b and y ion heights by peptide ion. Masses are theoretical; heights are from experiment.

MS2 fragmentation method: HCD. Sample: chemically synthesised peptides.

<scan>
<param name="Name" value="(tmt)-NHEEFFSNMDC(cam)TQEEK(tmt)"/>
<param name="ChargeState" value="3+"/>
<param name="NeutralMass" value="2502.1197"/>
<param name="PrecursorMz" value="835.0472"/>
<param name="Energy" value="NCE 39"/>
<mass>241.140 305.661 344.213 370.182 376.276 443.716 481.272 505.318 517.251 560.767 610.315 617.788 634.361 683.308 739.357 740.822 762.419 863.467 886.426 1023.498 1033.494 1120.526 1138.525 1234.569 1269.565 1480.636</mass>
<rel>100 300 200 999 460 659 350 460 140 80 330 50 440 30 529 30 200 190 330 110 140 60 90 70 20 20</rel>
<ann>"b2++" "b3++" "b1+" "b4++" "y1+" "b5++" "b2+" "y2+" "b6++" "b7++" "b3+" "b8++" "y3+" "b9++" "b4+" "b10++" "y4+" "y5+" "b5+" "y6+" "b6+" "b7+" "y7+" "b8+" "y8+" "b10+"</ann>
</scan>

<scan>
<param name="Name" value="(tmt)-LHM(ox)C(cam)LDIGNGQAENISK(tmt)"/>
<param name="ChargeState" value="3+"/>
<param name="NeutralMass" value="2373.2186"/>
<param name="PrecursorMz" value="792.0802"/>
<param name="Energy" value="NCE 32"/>
<mass>314.178 343.254 376.276 394.193 450.735 463.308 480.313 508.249 509.790 564.791 576.392 593.302 627.349 650.323 678.834 690.435 742.863 778.382 787.379 819.477 842.903 890.514 899.924 900.463 956.466 1015.490 1016.493 1018.573 1075.594 1128.574 1185.596 1189.637 1246.659 1299.639 1356.660</mass>
<rel>20 40 210 120 70 999 120 869 10 160 270 150 50 140 290 390 170 130 30 290 60 310 50 100 20 140 60 30 50 90 40 20 40 30 20</rel>
<ann>"b3++" "b1+" "y1+" "b4++" "b5++" "y2+" "b2+" "b6++" "y7++" "b7++" "y3+" "b8++" "b3+" "b9++" "b10++" "y4+" "b11++" "b12++" "b4+" "y5+" "b13++" "y6+" "b14++" "b5+" "b15++" "b6+" "y16++" "y7+" "y8+" "b7+" "b8+" "y9+" "y10+" "b9+" "b10+"</ann>
</scan>

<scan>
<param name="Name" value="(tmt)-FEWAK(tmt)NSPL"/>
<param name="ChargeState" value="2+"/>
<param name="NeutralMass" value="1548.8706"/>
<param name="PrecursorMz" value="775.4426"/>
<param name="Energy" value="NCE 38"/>
<mass>229.155 316.187 377.239 506.281 560.831 617.853 661.369 692.361 709.895 763.398 787.488 858.525 1044.604 1120.656 1173.646 1234.698 1321.730</mass>
<rel>460 60 509 999 410 689 849 410 60 390 280 260 220 80 140 60 120</rel>
<ann>"y2+" "y3+" "b1+" "b2+" "b5++" "b6++" "b7++" "b3+" "b8++" "b4+" "y5+" "y6+" "y7+" "b5+" "y8+" "b6+" "b7+"</ann>
</scan>

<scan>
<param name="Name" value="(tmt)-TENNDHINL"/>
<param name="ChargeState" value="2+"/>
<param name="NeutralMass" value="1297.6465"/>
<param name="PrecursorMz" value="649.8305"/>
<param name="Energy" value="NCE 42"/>
<mass>246.145 331.218 460.260 470.720 574.303 584.283 688.346 803.373 940.432</mass>
<rel>20 60 90 220 120 10 100 999 50</rel>
<ann>"y2+" "b1+" "b2+" "b6++" "b3+" "b8++" "b4+" "b5+" "b6+"</ann>
</scan>

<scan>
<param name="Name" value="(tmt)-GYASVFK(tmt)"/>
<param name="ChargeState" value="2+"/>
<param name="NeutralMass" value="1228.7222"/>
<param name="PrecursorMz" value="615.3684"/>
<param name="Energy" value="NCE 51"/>
<mass>287.192 376.276 450.255 521.292 523.344 608.324 707.393 709.445</mass>
<rel>999 330 849 689 240 669 60 30</rel>
<ann>"b1+" "y1+" "b2+" "b3+" "y2+" "b4+" "b5+" "y4+"</ann>
</scan>

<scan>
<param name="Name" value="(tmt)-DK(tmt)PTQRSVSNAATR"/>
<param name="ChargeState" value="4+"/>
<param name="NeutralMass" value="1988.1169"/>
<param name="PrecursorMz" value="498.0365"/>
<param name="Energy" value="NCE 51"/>
<mass>175.119 276.167 345.197 347.204 351.731 395.577 400.258 418.241 424.587 450.781 457.610 481.262 486.621 514.811 524.635 532.284 548.983 592.861 595.815 619.316 636.377 644.342 702.455 718.384 786.449 805.416</mass>
<rel>999 150 689 190 519 60 80 200 40 270 30 20 60 170 160 140 20 20 10 320 40 50 30 100 50 150</rel>
<ann>"y1+" "y2+" "b1+" "y3+" "b2++" "b6+++" "b3++" "y4+" "b7+++" "b4++" "b8+++" "y9++" "b9+++" "b5++" "b10+++" "y5+" "y13+++" "b6++" "y11++" "y6+" "b7++" "y12++" "b2+" "y7+" "b10++" "y8+"</ann>
</scan>

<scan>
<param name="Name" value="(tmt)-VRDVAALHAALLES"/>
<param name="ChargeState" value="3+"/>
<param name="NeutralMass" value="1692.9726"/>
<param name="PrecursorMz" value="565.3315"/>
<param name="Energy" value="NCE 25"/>
<mass>106.050 235.092 300.687 348.177 461.261 477.800 546.330 581.848 617.367 673.909 730.451 794.972</mass>
<rel>59 176 29 118 59 59 294 294 823 999 382 88</rel>
<ann>"y1+" "y2+" "b3++" "y3+" "y4+" "b7++" "b8++" "b9++" "b10++" "b11++" "b12++" "b13++"</ann>
</scan>